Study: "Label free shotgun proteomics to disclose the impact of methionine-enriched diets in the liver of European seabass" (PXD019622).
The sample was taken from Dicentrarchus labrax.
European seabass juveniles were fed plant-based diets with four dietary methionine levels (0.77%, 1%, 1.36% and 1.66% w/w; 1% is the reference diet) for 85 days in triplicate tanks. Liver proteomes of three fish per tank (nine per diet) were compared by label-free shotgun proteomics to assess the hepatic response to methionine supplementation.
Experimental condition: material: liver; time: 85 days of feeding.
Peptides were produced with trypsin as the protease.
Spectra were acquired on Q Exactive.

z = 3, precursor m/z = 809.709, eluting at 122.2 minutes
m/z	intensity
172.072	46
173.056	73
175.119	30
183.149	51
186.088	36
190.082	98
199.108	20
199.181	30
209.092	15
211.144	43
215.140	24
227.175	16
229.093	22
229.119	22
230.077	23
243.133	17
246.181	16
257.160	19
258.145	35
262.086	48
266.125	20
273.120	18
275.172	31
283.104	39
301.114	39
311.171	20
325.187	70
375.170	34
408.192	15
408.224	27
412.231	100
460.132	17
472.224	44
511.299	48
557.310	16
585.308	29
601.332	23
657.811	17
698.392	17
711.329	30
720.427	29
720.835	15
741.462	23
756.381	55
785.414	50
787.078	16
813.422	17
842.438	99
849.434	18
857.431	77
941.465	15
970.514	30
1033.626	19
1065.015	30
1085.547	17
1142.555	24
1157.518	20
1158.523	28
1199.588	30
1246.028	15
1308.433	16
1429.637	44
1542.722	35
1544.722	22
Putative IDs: {"DGQPLNM[+15.9949]ILDDGGDLTNMVHQK": "fairly high"}
Modifications: oxidation on M7 | Elemental formula: C100H163N29O37S2 | Monoisotopic mass: 2426.1206 Da | Backbone bonds with an ion: 14 of 21 | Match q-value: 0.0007 | From protein: adenosylhomocysteinase (ahcy, A0A8C4ESD6)
Assignments: y3+ 412.231 | y7+ 857.431 | b2+ 173.056 | int(PLN) 325.187 | y6+ 756.381 | y4+ 511.299 | y13+ 1429.637 | int(PLNM[+15.9949]) 472.224 | b3+ 301.114 | b3-H2O+ 283.104 | y14+ 1542.722 | y2-NH3+ 258.145 | int(LNM[+15.9949]) 375.170 | y2+ 275.172 | y11+ 1199.588 | y8+ 970.514 | int(PLNM[+15.9949]I) 585.308 | y10+ 1142.555 | int(DGG) 230.077 | y2-H2O+ 257.160 | a3+ 273.120 | int(PLNM[+15.9949]IL) 698.392 | y12++ 657.811 | y9+ 1085.547